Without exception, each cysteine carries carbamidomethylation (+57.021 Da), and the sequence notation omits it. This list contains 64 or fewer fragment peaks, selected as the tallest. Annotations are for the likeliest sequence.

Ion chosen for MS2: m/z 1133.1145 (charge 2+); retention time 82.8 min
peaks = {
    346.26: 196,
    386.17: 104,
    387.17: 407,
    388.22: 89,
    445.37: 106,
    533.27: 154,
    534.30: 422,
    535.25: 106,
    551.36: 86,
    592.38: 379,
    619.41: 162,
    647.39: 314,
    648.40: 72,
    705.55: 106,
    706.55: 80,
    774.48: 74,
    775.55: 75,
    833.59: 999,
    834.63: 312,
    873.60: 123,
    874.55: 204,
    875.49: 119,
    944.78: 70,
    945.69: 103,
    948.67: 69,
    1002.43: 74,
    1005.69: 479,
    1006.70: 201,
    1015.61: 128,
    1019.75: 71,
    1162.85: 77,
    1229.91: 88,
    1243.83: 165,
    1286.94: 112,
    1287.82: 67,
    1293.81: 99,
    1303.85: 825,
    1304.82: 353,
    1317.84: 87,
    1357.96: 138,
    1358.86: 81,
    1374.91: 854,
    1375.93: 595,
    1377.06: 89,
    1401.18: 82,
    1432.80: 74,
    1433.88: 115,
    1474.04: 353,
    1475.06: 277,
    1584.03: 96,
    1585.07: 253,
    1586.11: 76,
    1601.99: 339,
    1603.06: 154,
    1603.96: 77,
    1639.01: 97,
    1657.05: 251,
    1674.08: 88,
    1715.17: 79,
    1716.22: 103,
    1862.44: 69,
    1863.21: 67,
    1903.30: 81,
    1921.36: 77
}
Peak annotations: 346.26: y3; 445.37: y4; 592.38: y5; 705.55: y6; 833.59: y7; 948.67: y8; 1005.69: y9; 1303.85: y12; 1374.91: y13; 1474.04: y14; 1601.99: y15; 1715.17: y16; 551.36: b4; 1019.75: b9; 1317.84: b12; 1432.80: b13; 1674.08: b15; 1584.03: y15-H2O; 386.17: b3-H2O; 533.27: b4-H2O; 534.30: b4-NH3; 647.39: b5-NH3; 774.48: b6-H2O; 775.55: b6-NH3; 873.60: b7-H2O; 874.55: b7-NH3; 944.78: b8-H2O; 945.69: b8-NH3; 1243.83: b11-NH3; 1657.05: b15-NH3; 535.25: b4-NH3 isotope; 648.40: b5-NH3 isotope; 834.63: y7 isotope; 875.49: b7-NH3 isotope; 1006.70: y9 isotope; 1304.82: y12 isotope; 1375.93: y13 isotope; 1475.06: y14 isotope; 1603.06: y15 isotope; 1716.22: y16 isotope
Sequence: QFQFIQVAGQLGDKIFVGNR
How sure: very high
Molecular formula: C104H161N29O28 | Error: +3.5 ppm

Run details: The specimen is from Ovis aries. Recorded for this sample: strain: Ile-de-France; material: granulosa cells from preovulatory follicles; fraction: gel band 2. The protease used was trypsin. What were the spectra measured on? LTQ Orbitrap Velos. Fragment masses are of low resolution, good to about 0.5 m/z.